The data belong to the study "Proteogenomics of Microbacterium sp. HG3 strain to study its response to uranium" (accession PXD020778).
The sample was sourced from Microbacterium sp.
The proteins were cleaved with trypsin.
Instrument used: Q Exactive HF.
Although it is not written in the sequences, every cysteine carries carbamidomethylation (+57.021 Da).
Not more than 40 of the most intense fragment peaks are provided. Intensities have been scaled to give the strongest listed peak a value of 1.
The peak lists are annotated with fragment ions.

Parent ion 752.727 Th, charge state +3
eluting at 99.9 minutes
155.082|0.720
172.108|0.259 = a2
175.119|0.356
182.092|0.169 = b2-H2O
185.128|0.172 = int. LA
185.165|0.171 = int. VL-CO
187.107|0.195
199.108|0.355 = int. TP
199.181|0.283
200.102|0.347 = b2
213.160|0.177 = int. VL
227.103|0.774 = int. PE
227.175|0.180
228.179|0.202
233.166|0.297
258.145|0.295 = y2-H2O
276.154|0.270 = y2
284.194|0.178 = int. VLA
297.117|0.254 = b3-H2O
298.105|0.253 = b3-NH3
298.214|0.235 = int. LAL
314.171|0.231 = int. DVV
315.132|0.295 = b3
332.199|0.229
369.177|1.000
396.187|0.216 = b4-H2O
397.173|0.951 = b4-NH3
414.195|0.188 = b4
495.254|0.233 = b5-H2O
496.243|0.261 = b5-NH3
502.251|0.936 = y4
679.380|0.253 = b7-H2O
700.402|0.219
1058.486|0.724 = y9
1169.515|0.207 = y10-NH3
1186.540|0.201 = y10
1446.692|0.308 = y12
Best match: QADVVLALFLQGNHFTPEEK - fairly high
Chemical formula: C103H158N26O31; Monoisotopic mass: 2255.1586 Da; Intensity explained: 71%; Neutral mass: 2255.159 Da; Order not shown by the fragments: Q1-A2, V5-L8, F9-L10, G12-T16, P17-E18, E19-K20